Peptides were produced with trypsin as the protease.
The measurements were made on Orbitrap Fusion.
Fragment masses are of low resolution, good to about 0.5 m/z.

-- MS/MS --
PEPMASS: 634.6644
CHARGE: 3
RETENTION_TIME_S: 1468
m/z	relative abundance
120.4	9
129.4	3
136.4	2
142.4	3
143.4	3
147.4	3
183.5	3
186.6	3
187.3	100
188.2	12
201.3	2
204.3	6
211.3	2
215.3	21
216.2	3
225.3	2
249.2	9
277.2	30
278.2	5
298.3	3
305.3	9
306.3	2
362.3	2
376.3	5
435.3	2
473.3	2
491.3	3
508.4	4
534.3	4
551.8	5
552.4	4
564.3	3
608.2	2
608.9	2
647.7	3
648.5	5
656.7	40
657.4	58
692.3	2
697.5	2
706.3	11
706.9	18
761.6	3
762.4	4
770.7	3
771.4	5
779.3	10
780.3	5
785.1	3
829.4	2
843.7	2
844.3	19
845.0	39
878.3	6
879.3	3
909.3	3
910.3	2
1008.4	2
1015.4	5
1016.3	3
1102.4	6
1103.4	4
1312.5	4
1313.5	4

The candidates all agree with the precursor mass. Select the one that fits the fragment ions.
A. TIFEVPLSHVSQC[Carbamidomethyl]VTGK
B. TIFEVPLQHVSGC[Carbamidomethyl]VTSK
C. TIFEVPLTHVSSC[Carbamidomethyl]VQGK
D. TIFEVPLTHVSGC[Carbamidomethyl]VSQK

Choose A, TIFEVPLSHVSQC[Carbamidomethyl]VTGK. Matched b and y ion counts: 20 for A, 13 for B, 15 for C and 13 for D.

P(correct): 99%
Interpreted peaks: a2+ 187.3, b2+ 215.3, y3+ 305.3, b3+ 362.3, b8-H2O++ 435.3, b4+ 491.3, y10++ 551.8, y5+ 564.3, y12++ 656.7, y6+ 692.3, y13++ 706.3, y7+ 779.3, y7+ M+1 780.3, y15++ 844.3, y9+ 1015.4, y9+ M+1 1016.3, y10+ 1102.4, y10+ M+1 1103.4, y12+ 1312.5, y12+ M+1 1313.5